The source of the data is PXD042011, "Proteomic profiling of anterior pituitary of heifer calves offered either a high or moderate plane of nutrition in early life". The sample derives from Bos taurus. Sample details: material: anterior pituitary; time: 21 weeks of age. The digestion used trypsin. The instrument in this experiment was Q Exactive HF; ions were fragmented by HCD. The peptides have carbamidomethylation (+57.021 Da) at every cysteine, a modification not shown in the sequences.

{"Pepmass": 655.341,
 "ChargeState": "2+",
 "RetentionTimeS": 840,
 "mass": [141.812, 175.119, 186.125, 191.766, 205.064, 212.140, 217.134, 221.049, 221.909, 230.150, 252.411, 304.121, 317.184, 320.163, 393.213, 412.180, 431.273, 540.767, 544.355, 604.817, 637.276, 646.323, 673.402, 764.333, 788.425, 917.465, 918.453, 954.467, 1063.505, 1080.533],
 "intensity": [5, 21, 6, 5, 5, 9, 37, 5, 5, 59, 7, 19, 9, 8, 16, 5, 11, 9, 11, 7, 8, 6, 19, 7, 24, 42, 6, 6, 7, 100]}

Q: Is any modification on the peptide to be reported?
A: No.

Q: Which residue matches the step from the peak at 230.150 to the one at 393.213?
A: A residue mass of 163.063, that of tyrosine (Y), matches the observed gap of 163.063.

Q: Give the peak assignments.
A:
175.119,y1
212.140,b2-H2O
230.150,b2
393.213,b3
431.273,y3
540.767,y8++
544.355,y4
604.817,y9++
637.276,b5
673.402,y5
788.425,y6
917.465,y7
1063.505,y8-NH3
1080.533,y8

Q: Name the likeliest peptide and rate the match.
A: TKYEDEIQKR
Estimated confidence: 99%
Lower-ranked matches: none

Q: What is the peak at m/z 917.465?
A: The identity of the m/z 917.465 peak is y7: the last 7 residues (EDEIQKR), charge 1+.

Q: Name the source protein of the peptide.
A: Keratin, type II cytoskeletal 8 (KRT8, P05786), residues 184 to 193; it is shared, with other genes numbering 1.

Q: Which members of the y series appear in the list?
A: y1, y3, y4, y5, y6, y7, y8 and y9.

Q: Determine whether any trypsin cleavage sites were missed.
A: Yes: after K2 and K9 (2 in all).